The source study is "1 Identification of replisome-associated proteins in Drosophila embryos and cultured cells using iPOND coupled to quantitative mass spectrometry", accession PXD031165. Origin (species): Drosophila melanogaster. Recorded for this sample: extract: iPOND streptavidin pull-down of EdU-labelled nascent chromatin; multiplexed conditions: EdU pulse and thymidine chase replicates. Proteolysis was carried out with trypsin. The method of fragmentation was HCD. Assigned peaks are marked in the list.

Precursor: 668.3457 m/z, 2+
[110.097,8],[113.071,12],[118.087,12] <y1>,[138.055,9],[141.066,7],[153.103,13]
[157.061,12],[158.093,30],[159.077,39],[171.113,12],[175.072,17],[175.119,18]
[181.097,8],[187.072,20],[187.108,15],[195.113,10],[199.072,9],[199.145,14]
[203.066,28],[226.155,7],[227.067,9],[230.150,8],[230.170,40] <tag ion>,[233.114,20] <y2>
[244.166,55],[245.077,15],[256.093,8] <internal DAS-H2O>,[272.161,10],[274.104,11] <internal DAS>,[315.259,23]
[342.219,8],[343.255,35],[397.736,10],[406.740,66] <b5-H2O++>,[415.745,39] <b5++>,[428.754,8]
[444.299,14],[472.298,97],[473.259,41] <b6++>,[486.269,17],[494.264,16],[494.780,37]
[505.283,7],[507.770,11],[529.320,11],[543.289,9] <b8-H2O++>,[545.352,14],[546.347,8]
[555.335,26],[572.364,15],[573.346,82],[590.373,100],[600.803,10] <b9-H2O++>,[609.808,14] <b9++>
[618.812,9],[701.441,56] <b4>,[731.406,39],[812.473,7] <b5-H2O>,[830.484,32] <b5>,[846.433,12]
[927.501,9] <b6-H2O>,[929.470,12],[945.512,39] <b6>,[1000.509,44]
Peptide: IETK[TMT6plex]EDASDV, near certain
Elemental formula: C53[13C]4H95N12[15N]O23
Precursor mass error: +0.0 ppm
Intensity explained: 29%
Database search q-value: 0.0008
Source protein: Uncharacterized protein, isoform D (anon-WO0242455.53, A1Z7S4)
Residues: 313-322
Organism: Drosophila melanogaster
Neutral mass: 1334.677 Da
Order taken from the database: I1-K4, A7-S8